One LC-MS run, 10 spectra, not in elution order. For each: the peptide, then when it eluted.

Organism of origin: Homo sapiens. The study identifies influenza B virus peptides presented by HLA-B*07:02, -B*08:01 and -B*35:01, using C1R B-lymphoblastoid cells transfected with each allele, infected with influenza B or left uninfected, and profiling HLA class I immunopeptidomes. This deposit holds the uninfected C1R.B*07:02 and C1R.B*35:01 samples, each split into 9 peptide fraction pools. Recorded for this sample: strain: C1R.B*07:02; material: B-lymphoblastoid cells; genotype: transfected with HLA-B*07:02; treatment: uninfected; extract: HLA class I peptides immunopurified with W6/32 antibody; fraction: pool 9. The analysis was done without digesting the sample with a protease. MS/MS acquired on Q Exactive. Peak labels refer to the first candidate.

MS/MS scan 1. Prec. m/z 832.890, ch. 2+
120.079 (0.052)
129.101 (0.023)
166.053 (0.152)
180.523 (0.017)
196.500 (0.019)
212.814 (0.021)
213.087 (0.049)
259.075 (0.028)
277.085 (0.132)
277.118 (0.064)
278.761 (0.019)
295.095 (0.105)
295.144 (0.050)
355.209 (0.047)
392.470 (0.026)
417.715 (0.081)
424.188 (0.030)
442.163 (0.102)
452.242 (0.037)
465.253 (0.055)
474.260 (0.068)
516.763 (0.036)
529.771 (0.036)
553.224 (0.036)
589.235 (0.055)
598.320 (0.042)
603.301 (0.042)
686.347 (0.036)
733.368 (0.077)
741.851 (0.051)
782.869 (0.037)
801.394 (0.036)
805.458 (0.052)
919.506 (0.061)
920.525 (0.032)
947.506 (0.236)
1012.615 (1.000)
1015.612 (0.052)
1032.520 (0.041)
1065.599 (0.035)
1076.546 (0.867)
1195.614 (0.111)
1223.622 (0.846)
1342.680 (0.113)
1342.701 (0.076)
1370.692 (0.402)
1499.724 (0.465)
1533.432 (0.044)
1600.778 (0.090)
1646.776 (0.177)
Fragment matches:
y1: 166.053
y2: 295.095
y3: 442.163
y4: 589.235
b3: 355.209
b7: 733.368
b8 2+: 417.715
b9: 947.506
b9 2+: 474.260
b10: 1076.546
b11: 1223.622
b12: 1370.692
b13: 1499.724
y2-H2O: 277.085
b9-H2O 2+: 465.253
b10-H2O 2+: 529.771
b11-H2O 2+: 603.301
b13-NH3 2+: 741.851
a9: 919.506
a11: 1195.614
int EF: 277.118
int FF: 295.144
int EFF: 424.188
F immonium: 120.079
Putative peptide: TPRPGSHTIEFFEM(+15.99) 99%
Retention time: 41.3 min

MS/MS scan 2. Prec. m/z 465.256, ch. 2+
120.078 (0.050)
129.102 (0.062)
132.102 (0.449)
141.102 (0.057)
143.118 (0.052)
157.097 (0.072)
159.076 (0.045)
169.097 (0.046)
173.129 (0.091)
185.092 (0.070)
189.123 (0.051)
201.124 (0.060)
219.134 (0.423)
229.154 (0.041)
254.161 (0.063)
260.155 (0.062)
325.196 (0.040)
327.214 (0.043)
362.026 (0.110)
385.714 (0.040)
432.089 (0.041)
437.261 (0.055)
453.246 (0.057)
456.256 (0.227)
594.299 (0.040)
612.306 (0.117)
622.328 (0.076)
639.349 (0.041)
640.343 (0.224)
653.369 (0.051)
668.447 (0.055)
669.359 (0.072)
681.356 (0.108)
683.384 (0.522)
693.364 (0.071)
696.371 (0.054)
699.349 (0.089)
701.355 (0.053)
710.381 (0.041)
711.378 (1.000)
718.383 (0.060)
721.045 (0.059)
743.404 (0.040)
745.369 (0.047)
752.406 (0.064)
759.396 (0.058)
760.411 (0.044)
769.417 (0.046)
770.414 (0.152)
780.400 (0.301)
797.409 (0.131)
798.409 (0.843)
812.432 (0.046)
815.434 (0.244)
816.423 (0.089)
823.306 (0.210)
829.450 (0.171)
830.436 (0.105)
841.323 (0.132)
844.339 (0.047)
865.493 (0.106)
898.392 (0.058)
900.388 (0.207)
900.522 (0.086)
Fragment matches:
y1: 132.102
y2: 219.134
y7: 759.396
y8: 830.436
b3: 327.214
b4: 456.256
b6: 640.343
b7: 711.378
b8: 798.409
y2-H2O: 201.124
y8-H2O: 812.432
b6-H2O: 622.328
b7-H2O: 693.364
b8-H2O: 780.400
a2: 143.118
a7: 683.384
a8: 770.414
int PS-CO: 157.097
int SA: 159.076
int PS: 185.092
Putative peptide: VAREPSASL 99%
Retention time: 26.8 min

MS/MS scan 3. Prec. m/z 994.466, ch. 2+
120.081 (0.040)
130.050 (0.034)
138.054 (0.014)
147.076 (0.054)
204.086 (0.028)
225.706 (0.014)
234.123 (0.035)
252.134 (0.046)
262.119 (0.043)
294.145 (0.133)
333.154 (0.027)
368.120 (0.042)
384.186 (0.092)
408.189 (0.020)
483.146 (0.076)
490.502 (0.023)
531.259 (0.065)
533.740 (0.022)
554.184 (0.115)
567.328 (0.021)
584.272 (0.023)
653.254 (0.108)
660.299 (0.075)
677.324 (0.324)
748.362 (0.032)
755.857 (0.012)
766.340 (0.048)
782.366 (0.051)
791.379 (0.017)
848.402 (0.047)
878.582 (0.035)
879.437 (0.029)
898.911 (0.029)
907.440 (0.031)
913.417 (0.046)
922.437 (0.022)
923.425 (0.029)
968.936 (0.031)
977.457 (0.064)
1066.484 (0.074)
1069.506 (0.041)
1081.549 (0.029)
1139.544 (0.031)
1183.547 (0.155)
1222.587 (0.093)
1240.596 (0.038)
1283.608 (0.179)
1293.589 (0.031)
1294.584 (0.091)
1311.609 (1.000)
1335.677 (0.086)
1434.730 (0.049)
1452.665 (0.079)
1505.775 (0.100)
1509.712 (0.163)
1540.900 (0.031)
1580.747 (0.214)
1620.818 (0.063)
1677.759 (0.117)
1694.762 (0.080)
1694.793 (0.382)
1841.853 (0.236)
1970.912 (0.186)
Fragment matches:
y1: 147.076
y2: 294.145
y3: 408.189
y6: 677.324
y7: 748.362
y10: 1066.484
y11: 1222.587
y12: 1335.677
y13: 1434.730
y14: 1505.775
y15: 1620.818
y16 2+: 879.437
b3: 368.120
b4: 483.146
b5: 554.184
b6: 653.254
b7: 766.340
b8: 922.437
b9: 1069.506
b10: 1183.547
b12: 1311.609
b14: 1509.712
b15: 1580.747
b16: 1694.793
b17: 1841.853
y1-NH3: 130.050
y6-NH3: 660.299
b12-H2O: 1293.589
b12-NH3: 1294.584
b15-NH3 2+: 782.366
b16-NH3: 1677.759
a12: 1283.608
int FN-CO: 234.123
int FN: 262.119
int ANF: 333.154
int PTAN: 384.186
int PTANF: 531.259
F immonium: 120.081
Putative peptide: DDHDAVLRFNGAPTANFQ 99%
Retention time: 53.1 min

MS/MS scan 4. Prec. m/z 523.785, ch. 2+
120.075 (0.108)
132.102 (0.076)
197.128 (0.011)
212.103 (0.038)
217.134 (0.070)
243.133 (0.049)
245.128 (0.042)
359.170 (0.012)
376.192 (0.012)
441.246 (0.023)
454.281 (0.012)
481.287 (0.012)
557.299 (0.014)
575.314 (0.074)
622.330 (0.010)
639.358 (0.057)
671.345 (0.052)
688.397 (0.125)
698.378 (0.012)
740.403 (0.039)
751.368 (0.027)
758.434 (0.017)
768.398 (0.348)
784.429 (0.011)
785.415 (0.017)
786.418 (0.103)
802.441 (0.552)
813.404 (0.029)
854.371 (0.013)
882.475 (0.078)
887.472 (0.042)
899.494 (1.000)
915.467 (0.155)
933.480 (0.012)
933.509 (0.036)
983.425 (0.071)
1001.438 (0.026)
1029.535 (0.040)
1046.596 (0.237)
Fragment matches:
y1: 132.102
y5: 575.314
y6: 688.397
y7: 802.441
y8: 899.494
b2: 245.128
b3: 359.170
b7: 786.418
b8: 915.467
y2-H2O: 243.133
y5-H2O: 557.299
y7-H2O: 784.429
y7-NH3: 785.415
y8-NH3: 882.475
y8-H2O 2+: 441.246
a2: 217.134
a7: 758.434
a8: 887.472
int PN: 212.103
int PNIR: 481.287
int PNIRSA: 639.358
Putative peptide: FPNIRSAEL 99%
Retention time: 45.4 min

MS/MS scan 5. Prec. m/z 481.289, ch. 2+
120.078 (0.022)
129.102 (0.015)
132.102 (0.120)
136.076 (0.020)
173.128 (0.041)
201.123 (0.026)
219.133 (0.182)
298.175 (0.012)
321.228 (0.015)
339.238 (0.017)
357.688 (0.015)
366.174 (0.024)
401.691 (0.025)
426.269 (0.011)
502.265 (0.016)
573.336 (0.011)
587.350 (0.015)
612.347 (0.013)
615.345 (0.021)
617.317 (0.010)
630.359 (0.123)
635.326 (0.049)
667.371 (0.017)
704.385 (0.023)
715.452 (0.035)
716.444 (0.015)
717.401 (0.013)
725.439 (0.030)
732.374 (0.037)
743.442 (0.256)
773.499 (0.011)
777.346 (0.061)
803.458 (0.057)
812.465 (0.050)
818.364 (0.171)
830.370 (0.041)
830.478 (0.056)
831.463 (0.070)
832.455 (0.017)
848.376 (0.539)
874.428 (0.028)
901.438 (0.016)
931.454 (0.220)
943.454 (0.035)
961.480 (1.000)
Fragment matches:
y1: 132.102
y2: 219.133
b3: 339.238
b4: 426.269
b5: 573.336
b6: 630.359
b7: 743.442
b8: 830.478
y2-H2O: 201.123
b3-H2O: 321.228
b6-H2O: 612.347
b7-H2O: 725.439
b8-H2O: 812.465
a7: 715.452
int PLS: 298.175
int PLSFG: 502.265
int PLSFGI: 615.345
Putative peptide: KPLSFGISL 99%
Retention time: 56.6 min

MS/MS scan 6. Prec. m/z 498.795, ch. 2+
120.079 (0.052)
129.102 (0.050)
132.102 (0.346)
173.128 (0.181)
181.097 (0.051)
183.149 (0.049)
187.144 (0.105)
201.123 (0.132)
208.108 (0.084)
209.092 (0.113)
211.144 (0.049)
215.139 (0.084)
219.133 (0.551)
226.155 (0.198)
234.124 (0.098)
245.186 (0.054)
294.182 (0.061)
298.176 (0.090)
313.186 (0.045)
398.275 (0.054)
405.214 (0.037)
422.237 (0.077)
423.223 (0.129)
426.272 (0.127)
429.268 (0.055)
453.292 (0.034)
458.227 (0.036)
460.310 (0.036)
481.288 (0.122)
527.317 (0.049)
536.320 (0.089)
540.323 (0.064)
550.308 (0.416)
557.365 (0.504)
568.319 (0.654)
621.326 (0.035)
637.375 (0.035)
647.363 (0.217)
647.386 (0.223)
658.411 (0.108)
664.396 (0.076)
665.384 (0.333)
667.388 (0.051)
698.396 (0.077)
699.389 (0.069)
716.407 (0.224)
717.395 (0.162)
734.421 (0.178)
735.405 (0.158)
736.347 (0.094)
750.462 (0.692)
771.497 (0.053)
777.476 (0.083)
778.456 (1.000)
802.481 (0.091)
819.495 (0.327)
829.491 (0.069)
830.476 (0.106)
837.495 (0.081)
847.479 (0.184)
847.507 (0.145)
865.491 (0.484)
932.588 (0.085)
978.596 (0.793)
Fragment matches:
y1: 132.102
y2: 219.133
y4: 429.268
b5: 481.288
b6: 568.319
b8: 778.456
b9: 865.491
y2-H2O: 201.123
b6-H2O: 550.308
b7-H2O: 647.363
b9-H2O: 847.479
a5: 453.292
a6: 540.323
a8: 750.462
a9: 837.495
int PL-CO: 183.149
int PL: 211.144
int SPL: 298.176
Putative peptide: RPAGVSPLSL 99%
Retention time: 42.1 min

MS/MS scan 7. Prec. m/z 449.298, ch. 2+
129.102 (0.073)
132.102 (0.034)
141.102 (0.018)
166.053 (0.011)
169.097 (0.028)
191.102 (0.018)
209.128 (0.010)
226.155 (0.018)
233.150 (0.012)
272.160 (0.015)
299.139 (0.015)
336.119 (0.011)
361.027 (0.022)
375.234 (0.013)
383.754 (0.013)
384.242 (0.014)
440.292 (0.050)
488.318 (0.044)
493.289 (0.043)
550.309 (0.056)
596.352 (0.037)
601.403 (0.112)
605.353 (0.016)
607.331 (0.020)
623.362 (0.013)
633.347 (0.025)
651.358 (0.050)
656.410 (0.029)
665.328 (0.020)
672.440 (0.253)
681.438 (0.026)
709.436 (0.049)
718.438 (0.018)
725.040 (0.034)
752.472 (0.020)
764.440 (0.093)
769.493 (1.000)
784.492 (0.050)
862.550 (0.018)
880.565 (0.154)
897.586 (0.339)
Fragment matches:
y1: 132.102
y3: 375.234
y4: 488.318
y5: 601.403
y6: 672.440
y7: 769.493
b2: 226.155
b7 2+: 383.754
y7-NH3: 752.472
b2-NH3: 209.128
precursor-H2O 2+: 440.292
precursor: 897.586
int PA-CO: 141.102
int PA: 169.097
Putative peptide: KPALLRSL 99%
Retention time: 31.2 min

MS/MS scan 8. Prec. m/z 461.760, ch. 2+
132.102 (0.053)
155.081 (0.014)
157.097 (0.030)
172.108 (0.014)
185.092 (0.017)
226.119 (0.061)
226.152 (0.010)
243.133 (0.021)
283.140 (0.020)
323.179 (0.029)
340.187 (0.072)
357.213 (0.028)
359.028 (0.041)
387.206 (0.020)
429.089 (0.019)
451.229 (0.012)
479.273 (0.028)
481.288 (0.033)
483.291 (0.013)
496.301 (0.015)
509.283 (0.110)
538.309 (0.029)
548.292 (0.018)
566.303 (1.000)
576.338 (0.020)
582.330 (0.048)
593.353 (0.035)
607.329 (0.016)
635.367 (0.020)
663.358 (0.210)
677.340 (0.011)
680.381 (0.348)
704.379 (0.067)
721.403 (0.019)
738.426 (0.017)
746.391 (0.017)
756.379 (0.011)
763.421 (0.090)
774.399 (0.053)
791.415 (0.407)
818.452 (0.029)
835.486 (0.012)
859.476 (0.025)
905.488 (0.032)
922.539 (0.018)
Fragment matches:
y1: 132.102
y3: 357.213
y6: 582.330
y7: 738.426
y8: 835.486
b2: 185.092
b5: 509.283
b6: 566.303
b7: 663.358
b8: 791.415
y2-NH3: 243.133
y3-NH3: 340.187
y7-NH3: 721.403
y8-NH3: 818.452
b3-H2O: 323.179
b6-H2O: 548.292
b8-H2O 2+: 387.206
a2: 157.097
a5: 481.288
a6: 538.309
a7: 635.367
a8: 763.421
int GP: 155.081
int PQ: 226.119
int GPQ: 283.140
int PAGPQ: 451.229
int PRPAG: 479.273
Putative peptide: SPRPAGPQL 99%
Retention time: 27.5 min

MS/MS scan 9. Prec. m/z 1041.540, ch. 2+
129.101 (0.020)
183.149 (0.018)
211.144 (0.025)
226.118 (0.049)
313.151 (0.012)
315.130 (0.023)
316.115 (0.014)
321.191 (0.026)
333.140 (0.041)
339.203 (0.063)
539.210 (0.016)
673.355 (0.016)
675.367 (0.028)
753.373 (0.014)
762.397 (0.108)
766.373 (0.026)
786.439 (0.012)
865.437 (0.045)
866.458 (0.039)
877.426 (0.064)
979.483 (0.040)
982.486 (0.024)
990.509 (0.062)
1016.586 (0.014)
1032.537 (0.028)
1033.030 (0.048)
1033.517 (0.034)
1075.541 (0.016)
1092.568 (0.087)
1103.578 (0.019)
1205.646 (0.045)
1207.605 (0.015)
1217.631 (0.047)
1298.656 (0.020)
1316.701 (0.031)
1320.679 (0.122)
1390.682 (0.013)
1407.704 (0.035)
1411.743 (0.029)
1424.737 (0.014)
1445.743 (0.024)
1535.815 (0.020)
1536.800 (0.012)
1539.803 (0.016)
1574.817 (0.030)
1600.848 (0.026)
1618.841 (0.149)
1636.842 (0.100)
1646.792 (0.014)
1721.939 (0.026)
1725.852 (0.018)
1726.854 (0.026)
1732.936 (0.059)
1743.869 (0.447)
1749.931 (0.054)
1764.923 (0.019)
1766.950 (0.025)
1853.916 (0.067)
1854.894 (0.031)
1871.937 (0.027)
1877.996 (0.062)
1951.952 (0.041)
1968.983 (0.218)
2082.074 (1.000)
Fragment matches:
y3: 333.140
y6: 675.367
y7: 762.397
y8: 877.426
y9: 990.509
y10: 1103.578
y11: 1217.631
y12: 1316.701
y13: 1445.743
y16: 1743.869
y17: 1871.937
y18: 1968.983
b2: 211.144
b3: 339.203
b7: 766.373
b8: 865.437
b9: 979.483
b10: 1092.568
b11: 1205.646
b12: 1320.679
b13: 1407.704
b14: 1535.815
b15: 1636.842
b16: 1749.931
b17: 1877.996
y3-H2O: 315.130
y3-NH3: 316.115
y16-H2O: 1725.852
y16-NH3: 1726.854
y17-H2O: 1853.916
y17-NH3: 1854.894
y18-NH3: 1951.952
b3-H2O: 321.191
b10-NH3: 1075.541
b13-NH3: 1390.682
b15-H2O: 1618.841
b16-H2O 2+: 866.458
a2: 183.149
a16: 1721.939
precursor-H2O 2+: 1032.537
precursor-NH3 2+: 1033.030
precursor: 2082.074
int PQ: 226.118
int QPS: 313.151
Putative peptide: IPQPSNEVNLLDSKTIQGE 99%
Retention time: 53.5 min

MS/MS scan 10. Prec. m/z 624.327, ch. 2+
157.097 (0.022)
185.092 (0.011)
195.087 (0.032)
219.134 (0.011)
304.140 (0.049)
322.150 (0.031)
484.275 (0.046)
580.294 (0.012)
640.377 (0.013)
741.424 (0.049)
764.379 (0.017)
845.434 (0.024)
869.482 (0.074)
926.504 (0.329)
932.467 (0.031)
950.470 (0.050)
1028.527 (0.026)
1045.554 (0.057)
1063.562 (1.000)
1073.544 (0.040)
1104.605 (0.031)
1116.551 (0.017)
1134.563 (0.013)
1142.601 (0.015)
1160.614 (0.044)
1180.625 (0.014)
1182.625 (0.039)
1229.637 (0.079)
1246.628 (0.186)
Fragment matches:
y2: 219.134
y5: 484.275
y6: 640.377
y7: 741.424
y8: 869.482
y9: 926.504
y10: 1063.562
y11: 1160.614
b2: 185.092
b3: 322.150
b7: 764.379
b11: 1116.551
y10-H2O: 1045.554
y11-H2O: 1142.601
b3-H2O: 304.140
a2: 157.097
int HG: 195.087
Putative peptide: SPHGQTRPPASL 99%
Retention time: 23.3 min